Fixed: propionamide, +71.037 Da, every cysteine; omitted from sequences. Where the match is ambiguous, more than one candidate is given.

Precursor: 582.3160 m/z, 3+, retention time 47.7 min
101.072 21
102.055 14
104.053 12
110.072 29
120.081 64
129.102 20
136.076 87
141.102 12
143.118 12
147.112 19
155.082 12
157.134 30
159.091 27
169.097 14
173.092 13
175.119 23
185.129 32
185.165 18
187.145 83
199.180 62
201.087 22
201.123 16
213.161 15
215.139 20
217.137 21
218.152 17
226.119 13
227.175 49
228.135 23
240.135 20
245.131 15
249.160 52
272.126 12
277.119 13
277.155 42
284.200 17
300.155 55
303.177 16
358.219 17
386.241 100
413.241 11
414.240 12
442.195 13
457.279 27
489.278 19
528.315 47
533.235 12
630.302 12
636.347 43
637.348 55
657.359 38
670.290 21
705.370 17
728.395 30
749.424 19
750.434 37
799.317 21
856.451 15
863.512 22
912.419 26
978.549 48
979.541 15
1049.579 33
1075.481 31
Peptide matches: {"LIMIFEAAGAAEAAPAAK": 0.99}
Modified residues: none; Monoisotopic mass: 1743.9229 Da; Intensity explained: 32%; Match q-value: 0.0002; Measured neutral mass: 1743.926 Da; Order not fixed by the main ion series: I4-A8, G9-A10, P15-A16
Peaks accounted for:
y1+: 147.112
y2+: 218.152
y4+: 386.241
y5+: 457.279
y6+: 528.315
y7+: 657.359
y8+: 728.395
y10+: 856.451
b2+: 227.175
b3+: 358.219
y1-H2O+: 129.102
y2-NH3+: 201.123
a2+: 199.180
internal-AAP: 240.135
internal-EAA: 272.126
imm(E): 102.055
imm(M): 104.053
imm(F): 120.081
Likely also present: IADLLFSLNR, charge 2, m/z 581.34; its peaks: y1+ 175.119, b2+ 185.129, b3+ 300.155, b4+ 413.241, y4+ 489.278, y5+ 636.347

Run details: The proteins had been digested by trypsin. Spectra from Q Exactive.